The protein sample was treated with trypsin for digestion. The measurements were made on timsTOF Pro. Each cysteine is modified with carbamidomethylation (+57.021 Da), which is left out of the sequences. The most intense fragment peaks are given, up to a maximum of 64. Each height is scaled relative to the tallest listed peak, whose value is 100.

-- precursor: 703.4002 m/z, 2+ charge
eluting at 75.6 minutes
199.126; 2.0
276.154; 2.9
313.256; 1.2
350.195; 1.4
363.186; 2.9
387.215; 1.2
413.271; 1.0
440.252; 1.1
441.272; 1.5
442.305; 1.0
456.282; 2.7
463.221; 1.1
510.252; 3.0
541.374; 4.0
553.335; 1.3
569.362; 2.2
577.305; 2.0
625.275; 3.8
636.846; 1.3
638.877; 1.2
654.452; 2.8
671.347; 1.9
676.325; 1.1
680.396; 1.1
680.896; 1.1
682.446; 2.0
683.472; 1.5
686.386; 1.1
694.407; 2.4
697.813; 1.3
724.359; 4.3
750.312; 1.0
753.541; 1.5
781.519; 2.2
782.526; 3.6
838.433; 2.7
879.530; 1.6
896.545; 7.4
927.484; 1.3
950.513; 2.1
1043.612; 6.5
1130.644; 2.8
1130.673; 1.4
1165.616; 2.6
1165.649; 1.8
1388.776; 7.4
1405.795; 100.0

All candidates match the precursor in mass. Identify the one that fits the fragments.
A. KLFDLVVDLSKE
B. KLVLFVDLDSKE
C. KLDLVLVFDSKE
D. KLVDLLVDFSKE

KLVDLLVDFSKE, listed as D. b and y ions with a match: 4 for A, 4 for B, 9 for C and 13 for D.

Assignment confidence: almost certain, 99%
Fragment ions:
276.154 y2
313.256 a3
363.186 y3
441.272 int LVDL
456.282 b4
510.252 y4
569.362 b5
625.275 y5
654.452 a6
682.446 b6
724.359 y6
781.519 b7
879.530 b8-NH3
896.545 b8
950.513 y8
1043.612 b9
1130.644 b10
1405.795 prec